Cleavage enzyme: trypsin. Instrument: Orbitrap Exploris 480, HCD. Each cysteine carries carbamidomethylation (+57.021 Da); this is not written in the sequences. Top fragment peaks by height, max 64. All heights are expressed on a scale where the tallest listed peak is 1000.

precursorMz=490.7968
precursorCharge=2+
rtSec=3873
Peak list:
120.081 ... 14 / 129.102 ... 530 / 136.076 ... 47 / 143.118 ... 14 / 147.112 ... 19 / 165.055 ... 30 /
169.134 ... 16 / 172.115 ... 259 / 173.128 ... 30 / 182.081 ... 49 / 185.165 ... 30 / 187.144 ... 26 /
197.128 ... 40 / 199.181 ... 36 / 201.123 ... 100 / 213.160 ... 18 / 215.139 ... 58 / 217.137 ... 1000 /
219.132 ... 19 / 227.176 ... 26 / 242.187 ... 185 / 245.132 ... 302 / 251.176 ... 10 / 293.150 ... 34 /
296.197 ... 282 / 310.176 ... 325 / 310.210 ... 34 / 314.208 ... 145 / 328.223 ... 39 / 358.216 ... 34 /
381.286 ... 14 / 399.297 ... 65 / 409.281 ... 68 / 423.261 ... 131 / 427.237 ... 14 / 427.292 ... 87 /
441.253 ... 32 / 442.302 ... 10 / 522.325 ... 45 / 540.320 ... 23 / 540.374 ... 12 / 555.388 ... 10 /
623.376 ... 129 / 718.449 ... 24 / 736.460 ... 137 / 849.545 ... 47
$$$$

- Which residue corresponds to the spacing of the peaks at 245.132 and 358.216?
  The interval measures 113.084 and matches leucine or isoleucine (L/I), residue mass 113.084.

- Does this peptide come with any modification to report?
  The answer is no.

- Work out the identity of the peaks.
  182.08 [y1 +Y]; 310.18 [y2 +K]; 423.26 [y3 +I]; 522.33 [y4 +V]; 623.38 [y5 +T]; 736.46 [y6 +L]; 849.55 [y7 +L]; 245.13 [b2 +ML]; 358.22 [b3 +L]; 293.15 [y2-NH3]; 718.45 [y6-H2O]; 441.25 [b4-H2O]; 540.32 [b5-H2O]; 217.14 [a2]; 173.13 [internal TV-CO]; 185.17 [internal VI-CO]; 187.14 [internal LT-CO]; 197.13 [internal LT-H2O]; 199.18 [internal LL-CO]; 201.12 [internal TV]; 213.16 [internal VI]; 215.14 [internal LT]; 227.18 [internal LL]; 242.19 [internal IK]; 296.20 [internal LTV-H2O]; 310.21 [internal LLT-H2O]; 314.21 [internal LTV]; 328.22 [internal LLT]; 427.29 [internal LLTV]; 442.30 [internal TVIK]; 136.08 [imm. Y]

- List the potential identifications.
  MLLTVIKY 0.99

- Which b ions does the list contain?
  b2 and b3.